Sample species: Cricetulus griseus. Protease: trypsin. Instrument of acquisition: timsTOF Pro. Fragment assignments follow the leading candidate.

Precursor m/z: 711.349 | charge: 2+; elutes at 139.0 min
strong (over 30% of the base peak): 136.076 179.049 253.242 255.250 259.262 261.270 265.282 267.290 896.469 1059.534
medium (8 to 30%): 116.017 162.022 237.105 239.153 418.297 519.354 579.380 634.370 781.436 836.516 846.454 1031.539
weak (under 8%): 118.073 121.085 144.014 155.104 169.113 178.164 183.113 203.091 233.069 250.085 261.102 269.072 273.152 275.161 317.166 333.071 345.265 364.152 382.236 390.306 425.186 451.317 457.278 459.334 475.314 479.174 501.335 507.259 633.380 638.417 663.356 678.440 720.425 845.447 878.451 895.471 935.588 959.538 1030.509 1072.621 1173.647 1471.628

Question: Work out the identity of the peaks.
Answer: y1 +C[+57.0215] (179.049), y2 +A (250.085), b1 +[+304.2071]-I (418.297), b2 +T (519.354), b4 +FD (781.436), b5 +D (896.469), b6 +Y (1059.534), b2-18 (501.335), b5-18 (878.451), a1 (390.306), a3 (638.417), a6 (1031.539), internal TFD (364.152), internal TFDD (479.174), imm(Y) (136.076)

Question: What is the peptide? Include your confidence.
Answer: [+304.2071]-ITFDDYIAC[+57.0215], probability 99%

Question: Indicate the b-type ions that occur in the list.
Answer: b1, b2, b4, b5 and b6.

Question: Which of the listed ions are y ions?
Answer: y1 and y2.

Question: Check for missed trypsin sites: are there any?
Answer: Missed sites: 0.

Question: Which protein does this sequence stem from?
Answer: Sorcin (SRI, P05044), residues 154 to 162; it is shared, with other genes numbering 1.